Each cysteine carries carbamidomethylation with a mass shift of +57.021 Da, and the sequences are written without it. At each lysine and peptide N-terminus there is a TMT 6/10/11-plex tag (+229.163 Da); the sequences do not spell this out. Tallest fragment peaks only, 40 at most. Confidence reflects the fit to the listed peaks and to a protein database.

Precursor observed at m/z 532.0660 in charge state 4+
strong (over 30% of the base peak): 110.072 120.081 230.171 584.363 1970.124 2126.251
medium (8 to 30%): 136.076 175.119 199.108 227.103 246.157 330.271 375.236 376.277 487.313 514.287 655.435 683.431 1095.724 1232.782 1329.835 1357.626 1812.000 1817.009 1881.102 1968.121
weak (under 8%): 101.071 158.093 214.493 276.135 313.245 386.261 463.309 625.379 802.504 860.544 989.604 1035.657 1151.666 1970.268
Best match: CKLQYLEKEAR
Estimated confidence: 0.99
Competing matches: nothing close
Modified residues: only the fixed ones; Elemental formula: C86[13C]12H164N21[15N]3O25S; Precursor mass error: +0.7 ppm; Intensity explained: 31%; Bond coverage: 5 of 10; From protein: Zinc finger FYVE domain-containing protein 16 (ZFYVE16, Q7Z3T8); Organism: Homo sapiens; Precursor neutral mass: 2124.235 Da; Order taken from the database: C1-L3, Q4-Y5, L6-K8
Annotated peaks:
| m/z | ion |
|---|---|
| 101.071 | imm Q |
| 136.076 | imm Y |
| 158.093 | y(1)-NH3 |
| 175.119 | y(1) |
| 230.171 | cleaved tag |
| 246.157 | y(2) |
| 584.363 | b(8)+++ |
| 860.544 | b(3) |
| 1151.666 | b(5) |

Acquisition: The sample is from Homo sapiens. Proteins were cut into peptides with trypsin. MS used: Q Exactive HF-X. Where isotope peaks gave a fragment's charge, it was converted to its singly charged m/z.